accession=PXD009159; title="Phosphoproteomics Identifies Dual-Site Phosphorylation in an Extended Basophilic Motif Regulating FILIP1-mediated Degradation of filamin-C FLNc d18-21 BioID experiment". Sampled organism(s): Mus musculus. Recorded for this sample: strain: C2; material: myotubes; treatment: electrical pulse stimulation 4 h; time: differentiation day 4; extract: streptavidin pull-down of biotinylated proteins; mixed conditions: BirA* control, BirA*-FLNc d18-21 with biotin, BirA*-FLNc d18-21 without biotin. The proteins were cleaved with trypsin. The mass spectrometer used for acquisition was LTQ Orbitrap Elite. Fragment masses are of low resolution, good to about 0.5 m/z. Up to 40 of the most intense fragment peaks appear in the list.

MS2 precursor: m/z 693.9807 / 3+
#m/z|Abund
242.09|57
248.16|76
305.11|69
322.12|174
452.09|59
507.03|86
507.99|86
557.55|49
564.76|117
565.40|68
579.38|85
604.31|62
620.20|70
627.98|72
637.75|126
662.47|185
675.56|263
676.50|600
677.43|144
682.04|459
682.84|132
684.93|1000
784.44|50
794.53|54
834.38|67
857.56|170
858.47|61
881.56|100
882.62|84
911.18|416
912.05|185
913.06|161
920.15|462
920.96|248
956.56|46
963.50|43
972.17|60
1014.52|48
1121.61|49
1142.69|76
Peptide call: HTQPMEQNGTYLHEGDSK[+8.0142]
Confidence: strong, 90%
Mods: a heavy SILAC label on K18
Chemical formula: C80[13C]6H130N24[15N]2O32S
Theoretical neutral mass: 2078.9207 Da
Share of listed intensity explained: 19%
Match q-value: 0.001
From protein: Dystonin (Dst, Q91ZU6)
Protein positions: 3726-3743
Protein's organism: Mus musculus
Measured neutral mass: 2078.920 Da
Order not fixed by the main ion series: T2-Q3, P4-T10, Y11-D16, S17-K18
Peak assignments: [(920.15, "b16^2+"), (911.18, "b16-H2O^2+"), (857.56, "y15^2+"), (972.17, "y17^2+"), (242.09, "y2"), (956.56, "y8")]